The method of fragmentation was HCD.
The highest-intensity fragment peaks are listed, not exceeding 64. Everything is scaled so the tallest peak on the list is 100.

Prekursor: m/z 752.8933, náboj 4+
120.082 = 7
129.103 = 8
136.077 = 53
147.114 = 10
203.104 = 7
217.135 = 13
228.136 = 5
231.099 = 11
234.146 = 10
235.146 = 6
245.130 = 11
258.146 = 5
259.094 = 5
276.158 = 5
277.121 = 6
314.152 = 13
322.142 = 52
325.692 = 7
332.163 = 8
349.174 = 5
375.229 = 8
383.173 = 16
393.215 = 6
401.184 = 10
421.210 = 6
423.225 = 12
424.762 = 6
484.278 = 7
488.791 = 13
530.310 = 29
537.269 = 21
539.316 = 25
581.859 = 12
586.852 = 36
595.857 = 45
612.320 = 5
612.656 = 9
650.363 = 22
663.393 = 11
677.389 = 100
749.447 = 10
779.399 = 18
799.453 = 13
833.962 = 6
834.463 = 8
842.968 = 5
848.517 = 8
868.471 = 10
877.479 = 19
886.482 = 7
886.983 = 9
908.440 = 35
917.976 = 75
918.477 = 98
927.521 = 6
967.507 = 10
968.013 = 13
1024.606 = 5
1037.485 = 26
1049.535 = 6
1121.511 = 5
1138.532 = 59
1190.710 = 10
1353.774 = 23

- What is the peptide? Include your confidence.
    GSRVLHVVQTLYPFSSVTEEELNFEK (prob. 0.99)

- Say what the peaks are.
  imm F 120.082 | y1-18 129.103 | imm Y 136.077 | y1 147.114 | int. TE-28 203.104 | int. PF-28 217.135 | int. VQ 228.136 | int. TE 231.099 | int. PF 245.130 | y2-18 258.146 | int. EE 259.094 | y2 276.158 | int. FE 277.121 | int. PFS-18 314.152 | int. FSS 322.142 | b6^2 325.692 | int. PFS 332.163 | b7^2 375.229 | int. FSSV 421.210 | y3 423.225 | b8^2 424.762 | b13^3 484.278 | b9^2 488.791 | b10-18^2 530.310 | y4 537.269 | b10^2 539.316 | b11-18^2 586.852 | b11^2 595.857 | b12^2 677.389 | b7 749.447 | y6 779.399 | b14^2 799.453 | b15-18^2 833.962 | b15-18^2 M+1 834.463 | b15^2 842.968 | b8 848.517 | b16-18^2 877.479 | b16^2 886.482 | b16^2 M+1 886.983 | y7 908.440 | y8 1037.485 | y9-17 1121.511 | y9 1138.532 | b11 1190.710 | b12 1353.774

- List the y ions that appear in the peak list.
  y1, y2, y3, y4, y6, y7, y8 and y9.

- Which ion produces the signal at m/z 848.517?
  Peak at m/z 848.517, assigned b8: the first 8 residues (GSRVLHVV), charge 1+.